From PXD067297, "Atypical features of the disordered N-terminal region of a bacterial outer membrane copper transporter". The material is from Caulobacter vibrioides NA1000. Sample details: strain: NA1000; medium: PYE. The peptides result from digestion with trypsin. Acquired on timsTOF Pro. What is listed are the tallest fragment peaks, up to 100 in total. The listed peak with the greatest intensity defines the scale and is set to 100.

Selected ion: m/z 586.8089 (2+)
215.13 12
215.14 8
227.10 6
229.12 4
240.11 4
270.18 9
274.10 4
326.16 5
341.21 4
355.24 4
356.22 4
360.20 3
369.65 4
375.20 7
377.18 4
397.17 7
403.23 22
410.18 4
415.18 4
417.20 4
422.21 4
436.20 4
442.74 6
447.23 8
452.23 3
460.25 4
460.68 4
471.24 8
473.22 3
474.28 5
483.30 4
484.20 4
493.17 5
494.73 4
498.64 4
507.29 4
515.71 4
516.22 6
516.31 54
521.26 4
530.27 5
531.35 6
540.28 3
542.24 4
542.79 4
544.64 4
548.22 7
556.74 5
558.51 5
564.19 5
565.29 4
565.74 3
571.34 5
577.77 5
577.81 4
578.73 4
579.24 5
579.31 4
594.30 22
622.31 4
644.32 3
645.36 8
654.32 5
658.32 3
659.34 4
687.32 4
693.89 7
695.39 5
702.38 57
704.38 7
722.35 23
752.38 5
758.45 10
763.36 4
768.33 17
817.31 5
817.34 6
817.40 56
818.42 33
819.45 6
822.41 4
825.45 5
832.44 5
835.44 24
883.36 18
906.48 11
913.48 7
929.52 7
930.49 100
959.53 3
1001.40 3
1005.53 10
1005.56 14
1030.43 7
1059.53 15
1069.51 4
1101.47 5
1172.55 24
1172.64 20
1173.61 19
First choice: LELDGEIVER, probability 0.99
PTMs: none
Formula: C50H85N13O19
Mass error: -4.4 ppm
Cleavages seen: 7 of 9
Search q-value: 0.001
Taxon: Caulobacter vibrioides
Termini: one end was not made by the enzyme
Explained peaks:
a2: 215.14
b3: 356.22
y3: 403.23
internal-ELDG: 415.18
b4: 471.24
y4: 516.31
y9-H2O 2+: 521.26
y9 2+: 530.27
p-H2O 2+: 577.81
y5: 645.36
y6: 702.38
b7-H2O: 752.38
y7: 817.40
y8: 930.49
y9: 1059.53